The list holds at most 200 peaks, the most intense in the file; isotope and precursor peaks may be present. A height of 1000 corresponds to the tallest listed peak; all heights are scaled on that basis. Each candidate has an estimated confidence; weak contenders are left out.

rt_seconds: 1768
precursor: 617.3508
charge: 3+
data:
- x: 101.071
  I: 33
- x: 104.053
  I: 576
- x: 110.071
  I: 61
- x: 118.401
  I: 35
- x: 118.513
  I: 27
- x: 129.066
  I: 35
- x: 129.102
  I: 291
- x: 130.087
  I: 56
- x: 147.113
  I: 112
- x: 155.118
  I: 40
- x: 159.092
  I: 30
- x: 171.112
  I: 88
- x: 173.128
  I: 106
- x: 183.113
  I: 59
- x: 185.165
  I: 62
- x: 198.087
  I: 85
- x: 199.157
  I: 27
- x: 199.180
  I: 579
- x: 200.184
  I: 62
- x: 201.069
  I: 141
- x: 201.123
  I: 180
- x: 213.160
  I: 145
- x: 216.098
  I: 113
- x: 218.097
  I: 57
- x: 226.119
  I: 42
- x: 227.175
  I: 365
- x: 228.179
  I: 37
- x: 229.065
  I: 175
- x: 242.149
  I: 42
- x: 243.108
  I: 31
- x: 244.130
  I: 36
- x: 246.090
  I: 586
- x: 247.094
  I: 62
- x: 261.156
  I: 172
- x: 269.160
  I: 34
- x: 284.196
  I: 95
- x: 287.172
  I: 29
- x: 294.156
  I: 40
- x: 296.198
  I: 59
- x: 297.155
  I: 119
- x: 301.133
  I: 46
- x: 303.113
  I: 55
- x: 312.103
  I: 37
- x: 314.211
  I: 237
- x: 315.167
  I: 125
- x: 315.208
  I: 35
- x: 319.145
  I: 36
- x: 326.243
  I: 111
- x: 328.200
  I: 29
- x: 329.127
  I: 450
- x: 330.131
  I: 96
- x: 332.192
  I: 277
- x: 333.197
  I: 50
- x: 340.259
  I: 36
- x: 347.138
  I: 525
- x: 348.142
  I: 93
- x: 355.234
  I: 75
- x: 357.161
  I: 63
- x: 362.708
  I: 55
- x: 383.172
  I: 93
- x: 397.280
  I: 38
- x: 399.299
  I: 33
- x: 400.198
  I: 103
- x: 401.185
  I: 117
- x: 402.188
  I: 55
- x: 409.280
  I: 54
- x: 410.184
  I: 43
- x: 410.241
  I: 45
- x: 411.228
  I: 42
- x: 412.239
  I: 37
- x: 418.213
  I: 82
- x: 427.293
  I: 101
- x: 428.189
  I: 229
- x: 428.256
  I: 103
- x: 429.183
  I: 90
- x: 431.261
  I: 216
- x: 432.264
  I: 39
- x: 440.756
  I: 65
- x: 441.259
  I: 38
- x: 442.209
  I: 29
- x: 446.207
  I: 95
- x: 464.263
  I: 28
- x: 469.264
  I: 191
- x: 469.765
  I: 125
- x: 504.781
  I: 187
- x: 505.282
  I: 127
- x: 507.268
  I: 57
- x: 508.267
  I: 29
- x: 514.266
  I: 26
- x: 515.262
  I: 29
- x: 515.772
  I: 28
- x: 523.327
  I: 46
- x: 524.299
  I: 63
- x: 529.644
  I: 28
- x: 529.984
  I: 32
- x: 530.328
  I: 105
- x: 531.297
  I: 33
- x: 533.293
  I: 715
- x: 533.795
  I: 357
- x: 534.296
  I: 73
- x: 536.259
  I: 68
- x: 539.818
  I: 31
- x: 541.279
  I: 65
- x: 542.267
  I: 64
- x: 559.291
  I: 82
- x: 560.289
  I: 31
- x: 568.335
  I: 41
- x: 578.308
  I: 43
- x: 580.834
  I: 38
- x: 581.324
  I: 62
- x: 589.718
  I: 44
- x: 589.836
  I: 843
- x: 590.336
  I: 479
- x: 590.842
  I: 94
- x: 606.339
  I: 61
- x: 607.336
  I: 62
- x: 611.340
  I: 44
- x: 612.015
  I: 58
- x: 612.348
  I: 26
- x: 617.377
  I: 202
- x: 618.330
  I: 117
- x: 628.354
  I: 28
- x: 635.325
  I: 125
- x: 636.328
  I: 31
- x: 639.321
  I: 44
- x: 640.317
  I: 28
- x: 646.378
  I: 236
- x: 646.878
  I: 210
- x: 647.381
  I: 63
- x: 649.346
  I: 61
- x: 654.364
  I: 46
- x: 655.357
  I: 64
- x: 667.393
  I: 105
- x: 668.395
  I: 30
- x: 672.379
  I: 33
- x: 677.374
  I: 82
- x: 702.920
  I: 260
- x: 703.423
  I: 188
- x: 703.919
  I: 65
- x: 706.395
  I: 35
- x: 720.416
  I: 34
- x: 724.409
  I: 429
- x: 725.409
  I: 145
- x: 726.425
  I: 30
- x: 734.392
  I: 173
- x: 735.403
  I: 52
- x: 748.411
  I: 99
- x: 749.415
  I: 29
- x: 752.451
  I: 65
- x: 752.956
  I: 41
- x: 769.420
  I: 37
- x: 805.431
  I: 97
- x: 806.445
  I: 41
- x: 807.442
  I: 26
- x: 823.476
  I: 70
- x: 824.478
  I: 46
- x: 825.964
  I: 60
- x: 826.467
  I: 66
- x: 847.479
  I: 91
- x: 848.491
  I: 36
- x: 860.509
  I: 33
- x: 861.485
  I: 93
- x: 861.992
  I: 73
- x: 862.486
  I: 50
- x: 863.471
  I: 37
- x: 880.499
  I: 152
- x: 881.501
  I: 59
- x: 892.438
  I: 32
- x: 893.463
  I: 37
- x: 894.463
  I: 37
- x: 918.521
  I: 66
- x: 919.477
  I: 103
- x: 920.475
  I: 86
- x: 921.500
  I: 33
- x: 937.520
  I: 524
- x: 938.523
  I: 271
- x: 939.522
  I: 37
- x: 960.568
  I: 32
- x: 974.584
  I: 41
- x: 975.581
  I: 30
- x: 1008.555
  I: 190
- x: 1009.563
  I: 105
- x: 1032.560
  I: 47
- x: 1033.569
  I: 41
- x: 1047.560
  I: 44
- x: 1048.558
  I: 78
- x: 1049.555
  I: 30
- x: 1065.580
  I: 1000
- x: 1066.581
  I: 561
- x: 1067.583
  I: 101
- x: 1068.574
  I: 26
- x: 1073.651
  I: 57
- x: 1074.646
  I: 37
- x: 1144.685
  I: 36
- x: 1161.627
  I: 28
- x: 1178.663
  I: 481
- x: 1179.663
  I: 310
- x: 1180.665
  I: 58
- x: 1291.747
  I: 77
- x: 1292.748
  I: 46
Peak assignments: 101.071 -> int GA-CO, 104.053 -> immonium M, 110.071 -> immonium H, 129.066 -> int GA, 129.102 -> y1-H2O+, 130.087 -> y1-NH3+, 147.113 -> y1+, 171.112 -> int IG, 173.128 -> int TV-CO, 183.113 -> int TV-H2O, 185.165 -> int VL-CO, 198.087 -> int NT-H2O, 199.180 -> int LI-CO, 200.184 -> int LI-CO iso1, 201.123 -> int TV, 213.160 -> int VL, 216.098 -> int NT, 218.097 -> a2+, 227.175 -> int LI, 228.179 -> int LI iso1, 229.065 -> b2-NH3+, 242.149 -> int IGA, 243.108 -> int GAGG, 244.130 -> y2-NH3+, 246.090 -> b2+, 247.094 -> b2+ iso1, 261.156 -> y2+, 284.196 -> int IIG, 294.156 -> int VGH, 315.167 -> y3-NH3+, 319.145 -> a3+, 326.243 -> int VLI, 329.127 -> b3-H2O+, 330.131 -> b3-H2O+ iso1, 332.192 -> y3+, 333.197 -> y3+ iso1, 340.259 -> int LII, 347.138 -> b3+, 348.142 -> b3+ iso1, 355.234 -> int IIGA, 362.708 -> y7++, 397.280 -> int LIIG, 412.239 -> y8++, 418.213 -> a4+, 427.293 -> int TVLI, 429.183 -> b4-NH3+, 431.261 -> y4+, 432.264 -> y4+ iso1, 440.756 -> y9++, 441.259 -> y9++ iso1, 446.207 -> b4+, 469.264 -> y10++, 469.765 -> y10++ iso1, 504.781 -> y11++, 505.282 -> y11++ iso1, 530.328 -> y5+, 531.297 -> a5+, 533.293 -> y12++, 533.795 -> y12++ iso1, 534.296 -> y12++ iso2, 541.279 -> b5-H2O+, 542.267 -> b5-NH3+, 559.291 -> b5+, 560.289 -> b5+ iso1, 581.324 -> y13-NH3++, 589.836 -> y13++, 590.336 -> y13++ iso1, 590.842 -> y13++ iso2, 611.340 -> precursor-H2O+++, 646.378 -> y14++, 646.878 -> y14++ iso1, 647.381 -> y14++ iso2, 654.364 -> b6-H2O+, 667.393 -> y6+, 668.395 -> y6+ iso1, 672.379 -> b6+, 702.920 -> y15++, 703.423 -> y15++ iso1, 703.919 -> y15++ iso2, 724.409 -> y7+, 725.409 -> y7+ iso1, 752.451 -> y16++, 752.956 -> y16++ iso1, 806.445 -> y8-NH3+, 807.442 -> y8-NH3+ iso1, 823.476 -> y8+, 824.478 -> y8+ iso1, 863.471 -> y9-NH3+, 880.499 -> y9+, 881.501 -> y9+ iso1, 937.520 -> y10+, 938.523 -> y10+ iso1, 939.522 -> y10+ iso2, 1008.555 -> y11+, 1009.563 -> y11+ iso1, 1048.558 -> y12-NH3+, 1049.555 -> y12-NH3+ iso1, 1065.580 -> y12+, 1066.581 -> y12+ iso1, 1067.583 -> y12+ iso2, 1161.627 -> y13-NH3+, 1178.663 -> y13+, 1179.663 -> y13+ iso1, 1180.665 -> y13+ iso2, 1291.747 -> y14+, 1292.748 -> y14+ iso1
Proposed peptide: MNTVLIIGAGGVGHVVANK
Est. probability: 0.99
Theoretical neutral mass: 1849.0244 Da
Protein's organism: Akkermansia muciniphila
Neutral mass: 1849.031 Da

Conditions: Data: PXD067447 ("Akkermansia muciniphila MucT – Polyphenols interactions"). This sample is of Akkermansia muciniphila ATCC BAA-835 origin. Enzyme used for proteolysis: trypsin. Note that the data were acquired on Orbitrap Exploris 480 with HCD fragmentation.